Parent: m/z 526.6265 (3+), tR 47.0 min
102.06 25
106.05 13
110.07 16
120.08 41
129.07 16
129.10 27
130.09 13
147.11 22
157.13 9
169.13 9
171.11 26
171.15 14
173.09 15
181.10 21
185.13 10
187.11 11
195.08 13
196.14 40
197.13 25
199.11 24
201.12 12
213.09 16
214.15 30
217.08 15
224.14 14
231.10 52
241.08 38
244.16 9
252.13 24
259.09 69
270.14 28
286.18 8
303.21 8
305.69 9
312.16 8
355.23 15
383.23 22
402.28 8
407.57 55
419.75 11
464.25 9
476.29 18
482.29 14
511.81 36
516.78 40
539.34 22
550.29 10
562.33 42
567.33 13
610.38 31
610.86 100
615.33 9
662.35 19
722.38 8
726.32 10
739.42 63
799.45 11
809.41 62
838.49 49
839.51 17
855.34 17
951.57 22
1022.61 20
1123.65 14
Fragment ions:
m/z 102.06: a1
m/z 110.07: imm H
m/z 129.10: y1-H2O
m/z 130.09: y1-NH3
m/z 147.11: y1
m/z 157.13: internal AL-CO
m/z 169.13: internal VP-CO
m/z 171.11: internal PT-CO
m/z 173.09: internal TA
m/z 181.10: internal PT-H2O
m/z 185.13: internal AL
m/z 197.13: internal VP
m/z 199.11: internal PT
m/z 231.10: a2
m/z 241.08: b2-H2O
m/z 252.13: internal PTA-H2O
m/z 259.09: b2
m/z 270.14: internal PTA
m/z 286.18: internal TAL
m/z 303.21: y2
m/z 305.69: y5++
m/z 383.23: internal PTAL
m/z 402.28: y3
m/z 407.57: y11+++
m/z 419.75: y7++
m/z 476.29: y8++
m/z 511.81: y9++
m/z 539.34: y4
m/z 562.33: y10++
m/z 610.38: y5
m/z 610.86: y11++
m/z 739.42: y6
m/z 838.49: y7
m/z 951.57: y8
m/z 1022.61: y9
Leading candidate: EEVPTALVEAHVRK (99%)
Mods: none | Error: +0.2 ppm | Organism: Homo sapiens

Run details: The specimen is from Homo sapiens. Enzymatic digestion was performed using trypsin. The peptide ions were fragmented by HCD.